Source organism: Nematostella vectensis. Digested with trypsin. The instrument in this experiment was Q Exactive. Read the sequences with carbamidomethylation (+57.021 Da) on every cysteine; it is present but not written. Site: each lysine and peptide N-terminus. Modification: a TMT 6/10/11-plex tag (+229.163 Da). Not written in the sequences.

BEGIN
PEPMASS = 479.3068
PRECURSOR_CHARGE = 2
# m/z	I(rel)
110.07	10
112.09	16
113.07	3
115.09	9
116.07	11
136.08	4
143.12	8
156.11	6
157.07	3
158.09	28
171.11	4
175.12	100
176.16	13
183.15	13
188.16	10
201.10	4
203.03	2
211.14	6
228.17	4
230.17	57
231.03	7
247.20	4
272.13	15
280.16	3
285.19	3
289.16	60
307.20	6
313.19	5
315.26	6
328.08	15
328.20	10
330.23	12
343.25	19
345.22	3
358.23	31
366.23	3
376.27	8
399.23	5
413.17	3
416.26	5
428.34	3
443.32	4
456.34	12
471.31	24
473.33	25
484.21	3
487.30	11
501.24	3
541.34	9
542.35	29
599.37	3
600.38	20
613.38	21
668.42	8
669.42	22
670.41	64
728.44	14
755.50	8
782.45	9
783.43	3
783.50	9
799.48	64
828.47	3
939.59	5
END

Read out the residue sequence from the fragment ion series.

Neutral precursor mass: 956.599 Da, from m/z 479.3068 at charge 2+.

y series, reading in from the C-terminus, initial value water plus a proton (19.018):
y1 175.12: +156.10 = R
y3 345.22: +170.10 = a gap that could be A + V, or G + L/I
y4 416.26: +71.04 = A
y5 487.30: +71.04 = A
y6 600.38: +113.08 = L/I
Step from the final y ion to the whole peptide (MH+): 357.23 = Q with the terminal +229.16

b ions in order from the N-terminus, measured from a proton (1.007):
b1 358.23: +357.22 = Q with the terminal +229.16
b2 471.31: +113.08 = L/I
b3 542.35: +71.04 = A
b4 613.38: +71.03 = A
b5 670.41: +57.03 = G
The last b ion falls 269.19 short of MH+ minus water, which corresponds to a gap that could be L/I + R

From b 670.41, y 175.12 and the neutral mass: 113.08 = L/I

Peptide match QLAAGLR; calc. mass 956.597 Da. Note that the steps do not separate L from I.

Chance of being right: 99%
What each peak is: 175.12 y1, 670.41 b5, 230.17 tag ion, 358.23 b1, 542.35 b3, 158.09 y1-NH3, 471.31 b2, 613.38 b4, 600.38 y6, 112.09 imm. R-NH3, 330.23 a1, 487.30 y5, 328.20 y3-NH3, 143.12 int(GL-CO), 416.26 y4, 399.23 y4-NH3, 313.19 int(LAAG), 171.11 int(GL), 443.32 a2, 345.22 y3